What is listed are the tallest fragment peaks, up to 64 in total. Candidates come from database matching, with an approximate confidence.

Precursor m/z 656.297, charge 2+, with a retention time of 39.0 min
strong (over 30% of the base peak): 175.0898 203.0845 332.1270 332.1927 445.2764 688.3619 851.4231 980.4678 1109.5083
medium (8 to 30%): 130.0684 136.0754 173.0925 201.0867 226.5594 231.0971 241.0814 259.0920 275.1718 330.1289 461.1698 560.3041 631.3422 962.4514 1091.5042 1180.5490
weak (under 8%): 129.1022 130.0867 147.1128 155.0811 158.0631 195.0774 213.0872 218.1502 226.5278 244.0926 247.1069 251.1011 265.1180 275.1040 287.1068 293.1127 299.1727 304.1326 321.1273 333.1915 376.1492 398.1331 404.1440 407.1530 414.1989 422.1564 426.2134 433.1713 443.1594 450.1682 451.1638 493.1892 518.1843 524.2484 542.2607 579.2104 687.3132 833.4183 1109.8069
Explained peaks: y1-18 at 129.1022, y1-17 at 130.0867, immonium Y at 136.0754, y1 at 147.1128, int. AE-28 at 173.0925, a2 at 175.0898, int. AE at 201.0867, b2 at 203.0845, y2 at 218.1502, int. EE-28 at 231.0971, int. EE-18 at 241.0814, int. GAD at 244.0926, int. EE at 259.0920, int. EY-28 at 265.1180, int. EY-18 at 275.1040, y3 at 275.1718, int. EY at 293.1127, int. LGGA at 299.1727, a3 at 304.1326, int. AEE at 330.1289, b3 at 332.1270, y4 at 332.1927, int. EEY-18 at 404.1440, int. YGAD at 407.1530, int. EEY at 422.1564, y9(2+) at 426.2134, b4-18 at 443.1594, y5 at 445.2764, b4 at 461.1698, int. AEEY at 493.1892, y6 at 560.3041, y7 at 631.3422, y8 at 688.3619, y9-18 at 833.4183, y9 at 851.4231, y10-18 at 962.4514, y10 at 980.4678, y11-18 at 1091.5042, y11 at 1109.5083, y12 at 1180.5490
Suggested sequence: MAEEYGADLGGAK, 0.99
PTMs: none
Calculated monoisotopic mass: 1310.5813 Da
Backbone bonds with an ion: 12 of 12
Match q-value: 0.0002
Source protein: Fructose-1,6-bisphosphate aldolase, class II (Ferpe_0489, H9UAT4)
Precursor neutral mass: 1310.579 Da
Order not shown by the fragments: none

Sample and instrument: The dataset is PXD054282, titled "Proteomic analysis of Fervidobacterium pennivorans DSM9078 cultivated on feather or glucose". The sample originates from Fervidobacterium pennivorans DSM 9078. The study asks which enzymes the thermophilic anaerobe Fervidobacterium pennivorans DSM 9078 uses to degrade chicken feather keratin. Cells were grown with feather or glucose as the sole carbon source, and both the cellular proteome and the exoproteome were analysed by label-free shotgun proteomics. The sample: strain: DSM 9078; genome: CP003260. The sample was digested using trypsin. Analysis was carried out on Orbitrap Exploris 480.